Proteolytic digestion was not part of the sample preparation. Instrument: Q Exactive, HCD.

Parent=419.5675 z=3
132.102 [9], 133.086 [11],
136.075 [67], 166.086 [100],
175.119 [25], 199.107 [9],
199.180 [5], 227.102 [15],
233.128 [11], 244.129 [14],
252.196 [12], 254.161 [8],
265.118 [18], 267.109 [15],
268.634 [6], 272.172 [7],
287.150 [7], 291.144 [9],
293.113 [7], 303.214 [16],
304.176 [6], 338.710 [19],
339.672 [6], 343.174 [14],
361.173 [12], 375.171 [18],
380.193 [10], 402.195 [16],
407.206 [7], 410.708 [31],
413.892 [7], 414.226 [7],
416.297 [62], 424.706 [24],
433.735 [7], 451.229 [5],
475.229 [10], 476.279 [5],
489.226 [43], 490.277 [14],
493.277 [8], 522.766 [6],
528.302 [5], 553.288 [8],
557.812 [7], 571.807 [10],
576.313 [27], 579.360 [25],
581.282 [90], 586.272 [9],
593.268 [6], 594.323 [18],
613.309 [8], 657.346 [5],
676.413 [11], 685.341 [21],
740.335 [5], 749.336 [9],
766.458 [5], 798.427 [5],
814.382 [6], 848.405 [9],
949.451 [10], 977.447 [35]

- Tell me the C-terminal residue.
  Arginine (R)

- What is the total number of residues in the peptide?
  Peptide length = 9 residues.

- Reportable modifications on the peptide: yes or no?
  No reportable modification.

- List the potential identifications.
  FRYNPYLKR
Estimated confidence: near certain, 99%

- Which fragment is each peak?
  136.075 (imm. Y) | 175.119 (y(1)) | 287.150 (b(2)-NH3) | 291.144 (b(4)(2+)) | 303.214 (y(2)) | 304.176 (b(2)) | 338.710 (y(5)(2+)) | 339.672 (b(5)(2+)) | 413.892 (p-NH3(3+)) | 414.226 (p-NH3(3+) 13C) | 416.297 (y(3)) | 553.288 (a(4)) | 579.360 (y(4)) | 581.282 (b(4)) | 676.413 (y(5))
Likely also present: YEHRYVELF, 3+, precursor 419.21. Ions: 166.086 (y(1)) | 293.113 (b(2)) | 586.272 (b(4)) | 749.336 (b(5)) | 848.405 (b(6)) | 977.447 (b(7))